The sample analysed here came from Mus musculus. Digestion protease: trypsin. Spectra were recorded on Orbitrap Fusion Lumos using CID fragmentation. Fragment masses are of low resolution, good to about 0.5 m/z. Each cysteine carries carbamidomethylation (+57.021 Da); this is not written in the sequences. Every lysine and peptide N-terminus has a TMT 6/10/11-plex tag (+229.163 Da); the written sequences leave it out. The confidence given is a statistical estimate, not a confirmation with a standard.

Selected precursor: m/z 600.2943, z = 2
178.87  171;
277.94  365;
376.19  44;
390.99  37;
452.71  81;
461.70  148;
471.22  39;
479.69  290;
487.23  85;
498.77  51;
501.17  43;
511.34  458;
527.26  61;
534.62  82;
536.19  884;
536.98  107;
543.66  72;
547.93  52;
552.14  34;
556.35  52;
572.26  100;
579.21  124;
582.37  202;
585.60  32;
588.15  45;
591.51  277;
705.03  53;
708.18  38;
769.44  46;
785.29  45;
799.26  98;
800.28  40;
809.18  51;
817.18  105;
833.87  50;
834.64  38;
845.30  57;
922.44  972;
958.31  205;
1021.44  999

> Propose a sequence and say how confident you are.
* FDESTIVC | 98%

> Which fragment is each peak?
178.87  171 y1;
277.94  365 y2;
376.19  44 unknown;
390.99  37 y3;
452.71  81 unknown;
461.70  148 unknown;
471.22  39 unknown;
479.69  290 unknown;
487.23  85 unknown;
498.77  51 unknown;
501.17  43 unknown;
511.34  458 unknown;
527.26  61 unknown;
534.62  82 unknown;
536.19  884 unknown;
536.98  107 unknown;
543.66  72 unknown;
547.93  52 unknown;
552.14  34 unknown;
556.35  52 unknown;
572.26  100 unknown;
579.21  124 y5;
582.37  202 unknown;
585.60  32 unknown;
588.15  45 unknown;
591.51  277 precursor-H2O++;
705.03  53 unknown;
708.18  38 unknown;
769.44  46 unknown;
785.29  45 unknown;
799.26  98 unknown;
800.28  40 unknown;
809.18  51 b5;
817.18  105 unknown;
833.87  50 unknown;
834.64  38 unknown;
845.30  57 unknown;
922.44  972 b6;
958.31  205 unknown;
1021.44  999 b7